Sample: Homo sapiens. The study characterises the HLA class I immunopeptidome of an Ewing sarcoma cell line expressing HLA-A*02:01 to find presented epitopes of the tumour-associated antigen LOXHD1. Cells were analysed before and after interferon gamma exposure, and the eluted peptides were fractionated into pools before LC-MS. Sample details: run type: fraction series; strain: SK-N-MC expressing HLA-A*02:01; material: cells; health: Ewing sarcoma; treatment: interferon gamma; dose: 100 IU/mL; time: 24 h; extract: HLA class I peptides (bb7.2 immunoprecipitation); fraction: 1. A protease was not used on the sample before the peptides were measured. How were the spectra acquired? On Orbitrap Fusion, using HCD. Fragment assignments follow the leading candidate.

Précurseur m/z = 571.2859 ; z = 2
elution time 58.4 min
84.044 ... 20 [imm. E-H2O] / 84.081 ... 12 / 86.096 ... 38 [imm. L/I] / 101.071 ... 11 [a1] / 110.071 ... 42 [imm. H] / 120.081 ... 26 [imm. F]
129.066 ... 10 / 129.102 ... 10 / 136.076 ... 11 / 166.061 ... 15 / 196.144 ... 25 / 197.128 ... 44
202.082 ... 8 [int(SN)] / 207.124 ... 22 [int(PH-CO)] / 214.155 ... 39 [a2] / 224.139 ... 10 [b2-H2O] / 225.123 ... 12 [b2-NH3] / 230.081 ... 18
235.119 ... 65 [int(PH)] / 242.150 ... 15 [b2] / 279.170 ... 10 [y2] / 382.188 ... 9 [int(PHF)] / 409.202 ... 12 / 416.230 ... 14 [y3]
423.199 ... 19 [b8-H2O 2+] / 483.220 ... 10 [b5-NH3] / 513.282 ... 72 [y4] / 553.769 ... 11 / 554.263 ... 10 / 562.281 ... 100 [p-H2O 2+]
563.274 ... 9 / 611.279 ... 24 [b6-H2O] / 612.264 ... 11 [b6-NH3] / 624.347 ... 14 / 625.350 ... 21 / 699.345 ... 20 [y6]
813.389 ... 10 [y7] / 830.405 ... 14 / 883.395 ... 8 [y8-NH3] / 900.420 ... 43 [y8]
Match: QLSNGEPHFL - confident, 99%
Calculated mass: 1140.5564 Da | Error: +0.8 ppm | Share of listed intensity explained: 74% | Backbone bonds with an ion: 6 of 9 | Protein: YTH domain-containing family protein 2 (YTHDF2, Q9Y5A9) | Location: 91-100 | Taxon: Homo sapiens | Order not fixed by the main ion series: Q1-L2, G5-E6, F9-L10